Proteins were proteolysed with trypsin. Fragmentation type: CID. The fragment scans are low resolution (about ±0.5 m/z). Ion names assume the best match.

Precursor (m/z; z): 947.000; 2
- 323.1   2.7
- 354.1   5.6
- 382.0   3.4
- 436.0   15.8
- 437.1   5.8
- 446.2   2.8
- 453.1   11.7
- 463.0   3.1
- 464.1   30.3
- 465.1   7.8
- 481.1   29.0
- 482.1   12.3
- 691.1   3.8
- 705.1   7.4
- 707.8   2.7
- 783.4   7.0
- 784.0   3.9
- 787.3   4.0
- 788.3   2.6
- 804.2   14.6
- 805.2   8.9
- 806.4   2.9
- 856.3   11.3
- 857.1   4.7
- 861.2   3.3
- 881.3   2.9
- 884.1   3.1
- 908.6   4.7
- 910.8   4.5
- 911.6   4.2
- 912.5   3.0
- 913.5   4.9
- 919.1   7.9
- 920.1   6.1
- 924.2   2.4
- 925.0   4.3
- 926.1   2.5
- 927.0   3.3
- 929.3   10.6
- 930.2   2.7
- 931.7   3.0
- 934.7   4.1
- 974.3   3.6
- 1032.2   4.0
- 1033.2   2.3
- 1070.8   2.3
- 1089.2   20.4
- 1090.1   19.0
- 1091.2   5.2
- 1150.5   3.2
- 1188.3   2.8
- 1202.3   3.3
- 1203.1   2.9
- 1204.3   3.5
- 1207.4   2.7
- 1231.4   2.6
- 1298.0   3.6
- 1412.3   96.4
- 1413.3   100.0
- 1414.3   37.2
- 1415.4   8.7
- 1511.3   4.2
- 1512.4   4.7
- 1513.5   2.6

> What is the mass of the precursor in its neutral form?
1891.985 Da, which is the difference m/z − 1.00728 multiplied by 2.

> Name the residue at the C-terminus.
Y, tyrosine.

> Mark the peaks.
705.1: y5 | 919.1: y7 +DV | 1032.2: y8 +I | 1089.2: y9 +G | 1202.3: y10 +L | 1412.3: y12 +PL | 382.0: b4 | 481.1: b5 +V | 691.1: b7 +PL | 861.2: b9 +LG | 974.3: b10 +I | 1188.3: b12 +DV | 856.3: b16^2 | 463.0: b5-18 | 464.1: b5-17 | 787.3: b8-17 | 453.1: a5 | 804.2: b8 or y6 | 465.1: b5-17 isotope | 482.1: b5 isotope | 788.3: b8-17 isotope | 1033.2: y8 isotope | 1413.3: y12 isotope

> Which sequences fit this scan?
GPNLVPLLGIDVWEHAY
Confidence in the match: confident, 98%

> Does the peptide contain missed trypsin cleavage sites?
No missed sites.